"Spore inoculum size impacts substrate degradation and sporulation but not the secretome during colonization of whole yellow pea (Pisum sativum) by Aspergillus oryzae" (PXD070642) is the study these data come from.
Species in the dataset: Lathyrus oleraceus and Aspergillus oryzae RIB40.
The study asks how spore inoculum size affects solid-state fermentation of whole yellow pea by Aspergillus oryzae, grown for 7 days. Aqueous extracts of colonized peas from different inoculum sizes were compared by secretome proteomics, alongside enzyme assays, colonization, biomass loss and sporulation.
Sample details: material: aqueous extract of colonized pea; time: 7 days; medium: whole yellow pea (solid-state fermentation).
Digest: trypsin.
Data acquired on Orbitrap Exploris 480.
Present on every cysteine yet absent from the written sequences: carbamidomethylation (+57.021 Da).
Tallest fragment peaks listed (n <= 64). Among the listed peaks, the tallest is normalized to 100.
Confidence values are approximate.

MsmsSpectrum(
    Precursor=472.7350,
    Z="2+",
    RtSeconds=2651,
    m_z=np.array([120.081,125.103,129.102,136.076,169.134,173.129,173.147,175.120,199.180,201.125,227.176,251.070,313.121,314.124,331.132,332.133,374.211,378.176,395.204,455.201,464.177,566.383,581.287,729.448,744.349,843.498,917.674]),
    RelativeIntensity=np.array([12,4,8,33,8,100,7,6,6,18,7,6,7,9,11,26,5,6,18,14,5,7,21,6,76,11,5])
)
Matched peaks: 136.076 = immonium Y | 173.129 = a2 | 175.120 = y1 | 201.125 = b2 | 378.176 = y3-NH3 | 395.204 = y3 | 581.287 = y4 | 744.349 = y5
Interpretation: TVYWYGR, probability 95%
Molecular formula: C46H61N11O11 | Theoretical neutral mass: 943.4552 Da | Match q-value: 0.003 | Source protein: DNA, SC038 (AO090038000504, Q2U2C8) | Location: 138-144 | Order not fixed by the main ion series: T1-V2, Y5-G6